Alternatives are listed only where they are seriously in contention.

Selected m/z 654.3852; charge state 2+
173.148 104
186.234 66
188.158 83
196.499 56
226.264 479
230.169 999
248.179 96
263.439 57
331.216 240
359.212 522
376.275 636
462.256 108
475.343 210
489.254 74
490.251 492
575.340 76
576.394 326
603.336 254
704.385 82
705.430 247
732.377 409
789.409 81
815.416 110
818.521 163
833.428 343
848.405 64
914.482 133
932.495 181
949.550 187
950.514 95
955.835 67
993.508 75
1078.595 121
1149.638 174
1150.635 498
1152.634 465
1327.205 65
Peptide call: (tmt)-EMLETVK(tmt), almost certain
Modified residues: a TMT 6/10/11-plex tag on the N-terminus and a TMT 6/10/11-plex tag on K7
Molecular formula: C52[13C]8H104N10[15N]2O17S
Precursor mass error: -1.0 ppm
Share of listed intensity explained: 68%
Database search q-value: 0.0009
Taxon: Homo sapiens
Measured neutral mass: 1306.756 Da
Interpreted peaks:
173.148 104 ?
186.234 66 ?
188.158 83 ?
196.499 56 ?
226.264 479 ?
230.169 999 intact tag
248.179 96 ?
263.439 57 ?
331.216 240 a1
359.212 522 b1
376.275 636 y1
462.256 108 a2
475.343 210 y2
489.254 74 ?
490.251 492 b2
575.340 76 a3
576.394 326 y3
603.336 254 b3
704.385 82 a4
705.430 247 y4
732.377 409 b4
789.409 81 ?
815.416 110 b5-H2O
818.521 163 y5
833.428 343 b5
848.405 64 ?
914.482 133 b6-H2O
932.495 181 b6
949.550 187 y6
950.514 95 ?
955.835 67 ?
993.508 75 ?
1078.595 121 ?
1149.638 174 ?
1150.635 498 ?
1152.634 465 ?
1327.205 65 ?

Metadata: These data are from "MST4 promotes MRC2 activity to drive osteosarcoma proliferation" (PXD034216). Sample origin: Homo sapiens. Sample conditions: strain: SaOS-2; material: osteosarcoma cells; tmt mix: MST4 overexpression and empty vector control, three replicates each. Digest: trypsin. Instrument: Orbitrap Fusion (fragmentation by HCD).